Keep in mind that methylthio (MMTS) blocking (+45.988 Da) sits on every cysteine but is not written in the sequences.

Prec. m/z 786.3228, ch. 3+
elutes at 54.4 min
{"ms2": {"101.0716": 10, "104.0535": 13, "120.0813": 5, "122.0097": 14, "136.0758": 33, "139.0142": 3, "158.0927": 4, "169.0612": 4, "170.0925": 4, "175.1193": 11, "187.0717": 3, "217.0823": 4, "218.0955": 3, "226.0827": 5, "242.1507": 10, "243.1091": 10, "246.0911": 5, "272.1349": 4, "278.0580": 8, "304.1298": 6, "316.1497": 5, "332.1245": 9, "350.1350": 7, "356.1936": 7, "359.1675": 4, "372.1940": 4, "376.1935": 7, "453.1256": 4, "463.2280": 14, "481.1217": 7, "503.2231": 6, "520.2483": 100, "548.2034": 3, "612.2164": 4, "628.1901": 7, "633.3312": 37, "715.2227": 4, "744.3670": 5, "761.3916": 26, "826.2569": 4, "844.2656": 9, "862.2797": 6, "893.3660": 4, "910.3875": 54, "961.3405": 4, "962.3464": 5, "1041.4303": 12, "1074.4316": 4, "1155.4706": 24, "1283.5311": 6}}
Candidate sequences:
  EGYCFSEVLQNMCQIGSSNR (prob. 0.99)
Modifications: only the fixed ones
Monoisotopic mass: 2355.9415 Da
Explained intensity: 89%
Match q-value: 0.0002
Source protein: Fibrillin-1 (Fbn1, Q61554)
Position in protein: 2338-2357
Stretches of unproven order: E1-G2, C4-E7, S18-N19
Fragment assignments:
520.2483 y5
910.3875 y8
633.3312 y6
136.0758 Imm-Y
761.3916 y7
1155.4706 y10
463.2280 y4
104.0535 Imm-M
1041.4303 y9
175.1193 y1
101.0716 Imm-Q
243.1091 int QN
242.1507 int LQ
332.1245 b3-18
844.2656 b7-18
356.1936 int LQN
481.1217 b4-18
350.1350 b3
376.1935 y3
628.1901 b5-18
862.2797 b7
503.2231 y5-17
1283.5311 y11
744.3670 y7-17
120.0813 Imm-F
316.1497 int SEV
246.0911 int NM
1074.4316 b9
158.0927 y1-17
217.0823 int SE
893.3660 y8-17
372.1940 y7-18^2+
272.1349 y2-17
169.0612 b2-18
359.1675 y3-17
961.3405 b8
715.2227 b6-18
218.0955 int NM-28
187.0717 b2

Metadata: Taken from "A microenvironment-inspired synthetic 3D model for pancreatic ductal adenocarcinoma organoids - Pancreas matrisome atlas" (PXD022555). Material from Mus musculus was analysed. Sample conditions: strain: C57BL/6; material: pancreas; health: normal; extract: extracellular matrix proteins. The digestion used trypsin. Acquisition was done on Q Exactive HF-X.